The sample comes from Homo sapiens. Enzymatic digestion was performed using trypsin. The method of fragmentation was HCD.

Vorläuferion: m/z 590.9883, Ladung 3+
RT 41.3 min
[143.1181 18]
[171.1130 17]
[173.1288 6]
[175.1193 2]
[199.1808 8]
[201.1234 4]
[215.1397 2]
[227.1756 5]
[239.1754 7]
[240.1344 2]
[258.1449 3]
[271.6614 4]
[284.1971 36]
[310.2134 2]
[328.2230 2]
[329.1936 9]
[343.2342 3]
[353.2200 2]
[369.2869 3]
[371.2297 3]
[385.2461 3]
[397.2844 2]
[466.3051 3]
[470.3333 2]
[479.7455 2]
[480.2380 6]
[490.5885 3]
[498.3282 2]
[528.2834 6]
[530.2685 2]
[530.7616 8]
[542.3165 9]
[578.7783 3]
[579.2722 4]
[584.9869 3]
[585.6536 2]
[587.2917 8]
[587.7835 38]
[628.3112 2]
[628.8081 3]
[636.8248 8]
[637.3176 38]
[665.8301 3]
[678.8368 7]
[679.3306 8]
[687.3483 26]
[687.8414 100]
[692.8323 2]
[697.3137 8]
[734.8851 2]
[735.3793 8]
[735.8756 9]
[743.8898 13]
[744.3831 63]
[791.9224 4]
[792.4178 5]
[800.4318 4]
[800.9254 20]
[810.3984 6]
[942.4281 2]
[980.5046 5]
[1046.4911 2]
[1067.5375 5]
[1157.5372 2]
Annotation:
y1 +R 175.1193
y3 +PG 329.1936
y5 +GR 542.3165
y5^2+ 271.6614
y9^2+ 480.2380
y10^2+ +T 530.7616
y11^2+ +N 587.7835
y12^2+ +V 637.3176
y13^2+ +T 687.8414
y14^2+ +L 744.3831
y15^2+ +L 800.9254
b2 +GL 171.1130
b3 +L 284.1971
b4 +L 397.2844
b5 +T 498.3282
y11-NH3 1157.5372
y11-H2O^2+ 578.7783
y11-NH3^2+ 579.2722
y12-H2O^2+ 628.3112
y12-NH3^2+ 628.8081
y13-H2O^2+ 678.8368
y13-NH3^2+ 679.3306
y14-H2O^2+ 735.3793
y14-NH3^2+ 735.8756
y15-H2O^2+ 791.9224
y15-NH3^2+ 792.4178
a2 143.1181
a4 369.2869
a5 470.3333
precursor-H2O^3+ 584.9869
int TV-CO 173.1288
int LL-CO 199.1808
int TV 201.1234
int LT 215.1397
int LL 227.1756
int LLT-H2O 310.2134
int LLT 328.2230
Interpretation: GLLLTVNTSSQN[+0.9840]GRPGR, probability 0.95
Bonds covered: 10 of 16; Taxon: Homo sapiens; Order taken from the database: G1-L2, S9-N12, G13-R14, P15-G16